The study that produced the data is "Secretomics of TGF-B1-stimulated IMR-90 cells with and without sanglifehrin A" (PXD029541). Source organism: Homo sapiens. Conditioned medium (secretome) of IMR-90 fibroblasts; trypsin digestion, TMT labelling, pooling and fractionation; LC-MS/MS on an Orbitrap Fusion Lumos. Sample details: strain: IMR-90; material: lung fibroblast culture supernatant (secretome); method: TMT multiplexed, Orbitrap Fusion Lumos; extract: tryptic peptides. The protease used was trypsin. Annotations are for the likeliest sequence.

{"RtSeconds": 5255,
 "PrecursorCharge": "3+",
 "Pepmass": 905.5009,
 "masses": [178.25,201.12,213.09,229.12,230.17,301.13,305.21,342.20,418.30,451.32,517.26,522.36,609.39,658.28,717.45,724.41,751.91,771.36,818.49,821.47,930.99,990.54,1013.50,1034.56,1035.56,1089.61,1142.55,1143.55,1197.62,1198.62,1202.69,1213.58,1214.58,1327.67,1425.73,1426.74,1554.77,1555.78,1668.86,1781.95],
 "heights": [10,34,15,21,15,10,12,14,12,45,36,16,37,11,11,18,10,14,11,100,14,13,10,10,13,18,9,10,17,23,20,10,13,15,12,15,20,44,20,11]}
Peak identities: 451.32 y1; 522.36 y2; 609.39 y3; 724.41 y4; 821.47 y5; 229.12 b2; 342.20 b3; 1034.56 b10; 1197.62 b11; 1425.73 b13; 1554.77 b14; 1035.56 y16-17(2+); 201.12 a2; 213.09 internal PD; 301.13 internal HY; 305.21 tag ion; 1198.62 b11 M+1; 1426.74 b13 M+1
Proposed sequence: DILATNGVIHYIDELLIPDSAK(+304.21)
Reliability: 99%
Modifications: a TMTpro tag on K22; Elemental formula: C117[13C]7H201N27[15N]2O38; Explained intensity: 56%; Bonds covered: 11 of 21; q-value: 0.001; Protein's organism: Homo sapiens; Measured neutral mass: 2713.481 Da; Residues whose order the peaks leave open: D1-I2, A4-H10, I12-D13